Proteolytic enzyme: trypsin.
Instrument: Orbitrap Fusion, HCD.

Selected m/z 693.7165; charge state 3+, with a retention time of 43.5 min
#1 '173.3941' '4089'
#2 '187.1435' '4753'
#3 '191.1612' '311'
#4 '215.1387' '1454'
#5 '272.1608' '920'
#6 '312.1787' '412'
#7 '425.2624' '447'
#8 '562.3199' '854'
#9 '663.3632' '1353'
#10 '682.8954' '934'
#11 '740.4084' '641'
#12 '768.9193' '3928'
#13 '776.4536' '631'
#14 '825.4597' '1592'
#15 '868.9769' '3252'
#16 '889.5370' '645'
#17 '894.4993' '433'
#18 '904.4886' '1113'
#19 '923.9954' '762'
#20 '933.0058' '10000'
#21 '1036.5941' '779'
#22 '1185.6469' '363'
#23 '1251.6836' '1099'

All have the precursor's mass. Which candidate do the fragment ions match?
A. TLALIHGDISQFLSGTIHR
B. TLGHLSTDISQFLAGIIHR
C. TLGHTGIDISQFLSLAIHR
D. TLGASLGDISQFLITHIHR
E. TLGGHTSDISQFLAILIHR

Selected: D, TLGASLGDISQFLITHIHR. Count of matched b and y ions: 4 for A, 6 for B, 6 for C, 15 for D and 6 for E.

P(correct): 99%
Matched peaks: 312.1787 y2, 425.2624 y3, 562.3199 y4, 663.3632 y5, 776.4536 y6, 889.5370 y7, 682.8954 y11^2, 740.4084 y12^2, 768.9193 y13^2, 825.4597 y14^2, 868.9769 y15^2, 904.4886 y16^2, 933.0058 y17^2, 215.1387 b2, 272.1608 b3, 923.9954 y17-H2O^2, 187.1435 a2